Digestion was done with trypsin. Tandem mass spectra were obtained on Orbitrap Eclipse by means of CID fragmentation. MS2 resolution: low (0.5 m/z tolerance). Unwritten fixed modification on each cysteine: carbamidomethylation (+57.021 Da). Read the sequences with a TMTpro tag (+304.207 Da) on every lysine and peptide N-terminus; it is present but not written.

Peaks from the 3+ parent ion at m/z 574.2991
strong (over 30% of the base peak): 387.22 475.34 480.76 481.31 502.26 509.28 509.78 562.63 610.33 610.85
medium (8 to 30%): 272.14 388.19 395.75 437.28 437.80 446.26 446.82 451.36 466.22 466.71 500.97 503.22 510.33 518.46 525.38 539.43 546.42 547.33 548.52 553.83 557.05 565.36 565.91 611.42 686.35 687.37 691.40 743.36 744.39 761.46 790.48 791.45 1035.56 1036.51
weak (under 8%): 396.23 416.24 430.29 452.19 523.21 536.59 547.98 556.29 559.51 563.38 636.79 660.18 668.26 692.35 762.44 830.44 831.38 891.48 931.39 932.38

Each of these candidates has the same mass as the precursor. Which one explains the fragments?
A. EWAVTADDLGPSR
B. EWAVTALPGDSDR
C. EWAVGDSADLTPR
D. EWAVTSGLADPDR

Answer: D (EWAVTSGLADPDR). Matched b and y fragment ions: 7 for A, 6 for B, 6 for C and 11 for D.

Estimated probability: 0.99
What each peak is:
y2-H2O 272.14
y3 387.22
y3 isotope 388.19
y9++ 466.22
b6-H2O++ 480.76
y4 502.26
y4 isotope 503.22
b7-H2O++ 509.28
b7++ 518.46
y5-NH3 556.29
b8-H2O++ 565.91
b9++ 610.33
y6 686.35
b3 691.40
b3 isotope 692.35
y7 743.36
y7 isotope 744.39
b4 790.48
b4 isotope 791.45
y8 830.44
b5 891.48
y9 931.39
b7 1035.56
b7 isotope 1036.51